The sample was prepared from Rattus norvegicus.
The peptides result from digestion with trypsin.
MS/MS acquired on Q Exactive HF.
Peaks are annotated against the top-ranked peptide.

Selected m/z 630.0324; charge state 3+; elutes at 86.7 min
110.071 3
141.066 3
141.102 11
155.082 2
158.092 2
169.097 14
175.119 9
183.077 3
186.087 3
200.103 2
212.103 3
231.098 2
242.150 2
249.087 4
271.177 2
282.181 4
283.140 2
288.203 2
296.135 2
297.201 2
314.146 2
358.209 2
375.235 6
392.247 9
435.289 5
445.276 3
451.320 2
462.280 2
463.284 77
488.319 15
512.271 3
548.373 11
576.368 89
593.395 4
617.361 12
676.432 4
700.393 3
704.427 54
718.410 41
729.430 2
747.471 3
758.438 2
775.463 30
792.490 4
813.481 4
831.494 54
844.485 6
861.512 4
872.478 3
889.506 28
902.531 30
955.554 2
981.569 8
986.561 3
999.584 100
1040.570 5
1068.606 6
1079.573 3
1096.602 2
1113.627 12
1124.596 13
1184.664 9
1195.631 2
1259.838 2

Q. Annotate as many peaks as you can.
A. 175.119 is y1 +R, 288.203 is y2 +L, 375.235 is y3 +S, 488.319 is y4 +L, 617.361 is y5 +E, 718.410 is y6 +T, 831.494 is y7 +L, 902.531 is y8 +A, 999.584 is y9 +P, 1113.627 is y10 +N, 1184.664 is y11 +A, 392.247 is b1 +[+304.2071]-S, 463.284 is b2 +A, 576.368 is b3 +I, 704.427 is b4 +Q, 775.463 is b5 +A, 889.506 is b6 +N, 986.561 is b7 +P, 158.092 is y1-NH3, 271.177 is y2-NH3, 358.209 is y3-NH3, 700.393 is y6-H2O, 813.481 is y7-H2O, 981.569 is y9-H2O, 1096.602 is y10-NH3, 445.276 is b2-H2O, 758.438 is b5-NH3, 872.478 is b6-NH3, 1040.570 is b8-NH3, 435.289 is a2, 548.373 is a3, 676.432 is a4, 747.471 is a5, 861.512 is a6, 141.102 is internal PA-CO, 169.097 is internal PA, 186.087 is internal AN, 200.103 is internal QA, 212.103 is internal NP, 231.098 is internal TE, 242.150 is internal IQ, 282.181 is internal PAL, 283.140 is internal ANP, 314.146 is internal QAN, 512.271 is internal PALTE

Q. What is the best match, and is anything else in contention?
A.
* [+304.2071]-SAIQANPALTELSLR: 99%

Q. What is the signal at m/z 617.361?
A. What appears at m/z 617.361 is y5, namely the last 5 residues (ELSLR), charge 1+.

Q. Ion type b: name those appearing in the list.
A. b1, b2, b3, b4, b5, b6 and b7.

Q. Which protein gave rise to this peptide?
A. Ribonuclease inhibitor (Rnh1, P29315), residues 45 to 59.